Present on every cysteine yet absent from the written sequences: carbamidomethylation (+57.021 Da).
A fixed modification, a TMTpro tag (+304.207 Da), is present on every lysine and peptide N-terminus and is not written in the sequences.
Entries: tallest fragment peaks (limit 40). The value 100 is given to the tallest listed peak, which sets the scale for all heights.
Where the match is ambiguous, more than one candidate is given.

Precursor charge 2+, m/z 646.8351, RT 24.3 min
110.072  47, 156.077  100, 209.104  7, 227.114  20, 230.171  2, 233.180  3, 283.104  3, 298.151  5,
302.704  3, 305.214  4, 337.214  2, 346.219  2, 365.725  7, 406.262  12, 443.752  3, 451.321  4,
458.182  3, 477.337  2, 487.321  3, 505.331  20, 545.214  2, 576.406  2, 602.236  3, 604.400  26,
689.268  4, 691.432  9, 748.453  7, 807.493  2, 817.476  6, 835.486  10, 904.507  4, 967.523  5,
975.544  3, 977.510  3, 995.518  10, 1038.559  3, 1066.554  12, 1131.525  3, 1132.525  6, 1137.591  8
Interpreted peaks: [(110.072, "immonium H"), (156.077, "y1"), (209.104, "y2-H2O"), (227.114, "y2"), (298.151, "y3"), (305.214, "tag ion"), (406.262, "b1"), (458.182, "y4"), (477.337, "a2"), (487.321, "b2-H2O"), (505.331, "b2"), (545.214, "y5"), (576.406, "a3"), (602.236, "y6"), (604.400, "b3"), (689.268, "y7"), (691.432, "b4"), (748.453, "b5"), (807.493, "a6"), (817.476, "b6-H2O"), (835.486, "b6"), (967.523, "a7"), (977.510, "b7-H2O"), (995.518, "b7"), (1038.559, "a8"), (1066.554, "b8"), (1137.591, "b9")]
Shortlist: {"TVVSGSCAAH": "99%"}
PTMs: only the fixed ones | Explained intensity: 88% | Backbone bonds with an ion: 9 of 9 | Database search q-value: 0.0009 | Protein match: Protein RCC2 (RCC2, Q9P258) | Protein positions: 152-161 | Protein's organism: Homo sapiens | Precursor neutral mass: 1291.656 Da | Stretches of unproven order: none

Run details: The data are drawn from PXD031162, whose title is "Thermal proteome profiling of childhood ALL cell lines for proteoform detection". The material is from Homo sapiens. Recorded for this sample: material: cells; health: childhood B cell precursor acute lymphoblastic leukemia; extract: soluble protein after heat treatment; fraction: 55. Protein cleavage by trypsin. Fragmentation: HCD; instrument: Q Exactive HF.